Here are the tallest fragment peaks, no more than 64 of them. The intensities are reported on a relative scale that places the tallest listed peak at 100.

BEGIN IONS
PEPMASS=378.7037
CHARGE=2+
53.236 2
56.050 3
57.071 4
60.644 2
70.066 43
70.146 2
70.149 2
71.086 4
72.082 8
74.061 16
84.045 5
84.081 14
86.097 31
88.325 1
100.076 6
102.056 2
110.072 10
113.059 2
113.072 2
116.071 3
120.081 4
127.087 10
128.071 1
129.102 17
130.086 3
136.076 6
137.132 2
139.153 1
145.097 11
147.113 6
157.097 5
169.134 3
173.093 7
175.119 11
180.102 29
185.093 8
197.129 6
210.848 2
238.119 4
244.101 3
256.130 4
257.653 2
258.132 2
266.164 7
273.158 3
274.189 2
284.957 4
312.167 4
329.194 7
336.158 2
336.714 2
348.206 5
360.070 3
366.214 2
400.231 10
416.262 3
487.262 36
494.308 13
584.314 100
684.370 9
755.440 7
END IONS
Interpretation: ATPSAPGR
Estimated confidence: 95%
Modifications: none; Formula: C31H53N11O11; Monoisotopic mass: 755.3926 Da; Matched intensity: 51%; Bond coverage: 5 of 7; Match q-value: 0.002; Protein: Translation initiation factor IF-2 (infB, Q9HV55); Position in protein: 510-517; Species: Pseudomonas aeruginosa
Annotation:
* 70.066 = imm. P
* 74.061 = imm. T
* 145.097 = a2
* 157.097 = internal PS-CO
* 173.093 = b2
* 175.119 = y1
* 185.093 = internal PS
* 238.119 = internal PSA-H2O
* 256.130 = internal PSA
* 312.167 = y3-NH3
* 329.194 = y3
* 400.231 = y4
* 487.262 = y5
* 584.314 = y6

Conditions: Species: Pseudomonas aeruginosa BWHPSA046. Sample details: strain: PAO1; material: total cell lysate; extract: streptavidin enrichment of desthiobiotin-clicked proteins. The protein sample was treated with trypsin for digestion. Mass spectrometer used: Q Exactive Plus. Multiply charged fragments may be listed at their singly charged m/z, since the data were charge-deconvoluted.